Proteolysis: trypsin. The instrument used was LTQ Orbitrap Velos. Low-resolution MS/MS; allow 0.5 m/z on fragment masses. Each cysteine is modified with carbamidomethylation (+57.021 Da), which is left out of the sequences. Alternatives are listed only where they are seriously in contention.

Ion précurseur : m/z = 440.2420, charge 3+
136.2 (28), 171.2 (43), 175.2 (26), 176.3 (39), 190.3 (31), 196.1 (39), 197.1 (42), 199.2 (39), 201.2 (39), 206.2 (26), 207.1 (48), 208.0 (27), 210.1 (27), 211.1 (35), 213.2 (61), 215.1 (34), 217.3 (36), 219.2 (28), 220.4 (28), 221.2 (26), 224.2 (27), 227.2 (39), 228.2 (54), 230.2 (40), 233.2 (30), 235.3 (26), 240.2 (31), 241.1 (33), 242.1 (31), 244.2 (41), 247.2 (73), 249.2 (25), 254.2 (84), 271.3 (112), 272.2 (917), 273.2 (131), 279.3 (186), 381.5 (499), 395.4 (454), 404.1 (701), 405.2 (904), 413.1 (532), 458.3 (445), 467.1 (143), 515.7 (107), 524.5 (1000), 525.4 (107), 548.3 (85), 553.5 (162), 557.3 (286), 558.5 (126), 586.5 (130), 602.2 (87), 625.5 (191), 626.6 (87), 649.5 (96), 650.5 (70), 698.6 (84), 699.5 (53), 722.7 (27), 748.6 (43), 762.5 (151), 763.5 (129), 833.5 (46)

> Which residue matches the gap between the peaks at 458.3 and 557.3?
The gap amounts to 99.0; the matching residue is valine (V) at residue mass 99.1.

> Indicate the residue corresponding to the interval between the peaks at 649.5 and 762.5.
Gap of 113.0 observed, consistent with residue mass 113.1 for leucine or isoleucine (L/I).

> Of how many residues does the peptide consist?
Peptide length = 11 residues.

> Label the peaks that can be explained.
| m/z | ion |
|---|---|
| 524.5 | b9²⁺ |
| 272.2 | y2 |
| 381.5 | b6²⁺ |
| 458.3 | y4 |
| 557.3 | y5 |
| 279.3 | y5²⁺ or b2 |
| 762.5 | b6 |
| 467.1 | b8²⁺ |
| 558.5 | y5+i |
| 649.5 | b5 |
| 254.2 | y2-H2O |
| 175.2 | y1 |

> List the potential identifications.
YDRTLLVADPR
Estimated probability: 0.95
Alternatives: nothing close

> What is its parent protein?
Small ribosomal subunit protein uS9z (RPS16A, Q9SK22), residues 115 to 125; it is shared, with other genes numbering 4.

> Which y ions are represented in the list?
y1, y2, y4 and y5.

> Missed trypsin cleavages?
1 in total, after R3.